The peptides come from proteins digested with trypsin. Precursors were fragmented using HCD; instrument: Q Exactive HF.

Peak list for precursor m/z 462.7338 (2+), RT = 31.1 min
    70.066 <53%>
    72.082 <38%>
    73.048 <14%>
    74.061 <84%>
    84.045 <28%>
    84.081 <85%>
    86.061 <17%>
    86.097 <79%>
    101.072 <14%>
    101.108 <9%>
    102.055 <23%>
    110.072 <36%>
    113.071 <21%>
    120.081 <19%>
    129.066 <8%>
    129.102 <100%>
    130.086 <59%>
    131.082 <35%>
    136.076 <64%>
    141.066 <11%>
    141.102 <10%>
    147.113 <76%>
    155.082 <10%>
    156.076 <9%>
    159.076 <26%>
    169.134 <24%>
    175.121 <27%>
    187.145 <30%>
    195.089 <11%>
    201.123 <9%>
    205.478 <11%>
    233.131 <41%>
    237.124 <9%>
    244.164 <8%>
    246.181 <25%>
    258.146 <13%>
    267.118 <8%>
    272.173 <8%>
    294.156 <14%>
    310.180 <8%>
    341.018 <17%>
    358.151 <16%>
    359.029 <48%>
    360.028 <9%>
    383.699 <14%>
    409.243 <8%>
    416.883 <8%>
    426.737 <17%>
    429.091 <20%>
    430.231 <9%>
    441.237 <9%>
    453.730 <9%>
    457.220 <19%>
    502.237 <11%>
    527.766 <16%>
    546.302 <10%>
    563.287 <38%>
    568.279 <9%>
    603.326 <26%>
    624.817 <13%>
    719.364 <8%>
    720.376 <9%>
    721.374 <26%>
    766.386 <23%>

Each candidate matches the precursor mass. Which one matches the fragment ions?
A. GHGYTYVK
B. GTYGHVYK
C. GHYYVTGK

Answer B: GTYGHVYK. Matching b and y ions: 4 for A, 8 for B and 3 for C.

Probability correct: 99%
Labelled peaks: 72.082 is imm V; 74.061 is imm T; 84.081 is imm K-NH3; 101.108 is imm K; 110.072 is imm H; 129.102 is y1-H2O+; 130.086 is y1-NH3+; 131.082 is a2+; 136.076 is imm Y; 141.066 is b2-H2O+; 147.113 is y1+; 159.076 is b2+; 294.156 is GHV internal; 310.180 is y2+; 358.151 is YGH internal; 383.699 is y6++; 409.243 is y3+; 453.730 is precursor-H2O++; 457.220 is YGHV internal; 546.302 is y4+; 603.326 is y5+; 766.386 is y6+